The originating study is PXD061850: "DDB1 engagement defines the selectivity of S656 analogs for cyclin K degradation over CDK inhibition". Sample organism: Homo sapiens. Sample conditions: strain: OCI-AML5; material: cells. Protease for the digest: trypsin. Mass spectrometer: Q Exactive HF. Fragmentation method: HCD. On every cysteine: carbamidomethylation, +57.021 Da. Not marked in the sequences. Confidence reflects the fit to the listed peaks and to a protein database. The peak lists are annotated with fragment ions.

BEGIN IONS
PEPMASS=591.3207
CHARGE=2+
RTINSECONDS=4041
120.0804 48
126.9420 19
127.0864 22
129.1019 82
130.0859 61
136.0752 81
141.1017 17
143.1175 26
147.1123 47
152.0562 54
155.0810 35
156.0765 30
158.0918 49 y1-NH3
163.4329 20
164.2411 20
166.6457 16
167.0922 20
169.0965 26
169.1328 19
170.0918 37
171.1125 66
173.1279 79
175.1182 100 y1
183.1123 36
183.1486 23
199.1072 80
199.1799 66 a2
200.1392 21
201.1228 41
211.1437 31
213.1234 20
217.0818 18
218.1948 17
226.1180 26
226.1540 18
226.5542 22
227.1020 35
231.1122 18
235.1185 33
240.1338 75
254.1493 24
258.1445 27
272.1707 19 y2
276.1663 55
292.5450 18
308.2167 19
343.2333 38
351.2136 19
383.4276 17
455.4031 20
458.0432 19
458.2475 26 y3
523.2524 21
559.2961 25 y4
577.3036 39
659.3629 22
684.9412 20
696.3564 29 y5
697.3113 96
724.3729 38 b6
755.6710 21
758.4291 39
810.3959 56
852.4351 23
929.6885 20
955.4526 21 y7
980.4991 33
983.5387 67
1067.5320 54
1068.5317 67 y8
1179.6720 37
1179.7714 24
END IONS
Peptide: LLMQHTWPR 0.90
Modifications: none
Monoisotopic mass: 1180.6175 Da
Precursor error: +7.9 ppm
Observed mass: 1180.627 Da
Residues whose order the peaks leave open: M3-Q4
Apparently also in the isolation window: ISGLIYEETR/2 at m/z 590.81, with 201.1228 is b2 | 258.1445 is b3 | 276.1663 is y2 | 697.3113 is y5 | 810.3959 is y6 | 980.4991 is y8 | 1067.5320 is y9